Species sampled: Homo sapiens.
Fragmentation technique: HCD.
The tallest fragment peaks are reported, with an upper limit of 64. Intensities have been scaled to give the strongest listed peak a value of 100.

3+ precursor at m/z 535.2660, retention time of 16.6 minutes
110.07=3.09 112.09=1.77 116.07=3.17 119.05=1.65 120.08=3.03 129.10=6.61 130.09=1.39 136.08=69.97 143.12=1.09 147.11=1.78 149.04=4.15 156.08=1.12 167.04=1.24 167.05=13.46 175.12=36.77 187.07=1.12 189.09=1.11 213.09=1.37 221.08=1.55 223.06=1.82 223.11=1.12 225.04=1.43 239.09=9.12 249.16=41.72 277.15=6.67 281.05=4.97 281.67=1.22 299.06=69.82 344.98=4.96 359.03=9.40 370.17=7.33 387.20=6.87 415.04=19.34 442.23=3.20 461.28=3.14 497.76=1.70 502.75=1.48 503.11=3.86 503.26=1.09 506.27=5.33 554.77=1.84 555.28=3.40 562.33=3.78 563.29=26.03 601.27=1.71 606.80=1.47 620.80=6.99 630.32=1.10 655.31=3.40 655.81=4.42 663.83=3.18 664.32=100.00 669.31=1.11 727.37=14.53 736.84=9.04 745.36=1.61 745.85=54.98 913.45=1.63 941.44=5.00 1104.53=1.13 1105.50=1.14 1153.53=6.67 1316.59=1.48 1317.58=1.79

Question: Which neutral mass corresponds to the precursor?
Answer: It is 1602.776 Da, since (m/z − 1.00728) × 3 gives that value.

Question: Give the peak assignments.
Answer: y(1)+ +R = 175.12, y(3)+ +PD = 387.20, y(6)+ +SGV = 630.32, y(7)+ +P = 727.37, y(9)++ +QR = 506.27, y(10)++ +N = 563.29, y(11)++ +N[Deamidated] = 620.80, y(12)++ +S = 664.32, y(13)++ +Y = 745.85, b(2)+ +IY = 277.15, y(3)-NH3+ = 370.17, y(9)-NH3++ = 497.76, y(10)-NH3++ = 554.77, y(12)-H2O++ = 655.31, y(12)-NH3++ = 655.81, y(13)-H2O++ = 736.84, a(2)+ = 249.16, internal-PD = 213.09, immonium R-NH3 = 112.09, immonium Y = 136.08

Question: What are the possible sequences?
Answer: IYSN[Deamidated]NQRPSGVPDR
Match confidence: high, 98%

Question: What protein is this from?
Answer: Immunoglobulin lambda variable 1-44 (IGLV1-44, P01699), residues 68 to 81 (not unique: other genes encoding it, 1).

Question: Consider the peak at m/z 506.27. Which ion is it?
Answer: m/z 506.27 represents y(9)++, namely the last 9 residues (QRPSGVPDR), charge 2+.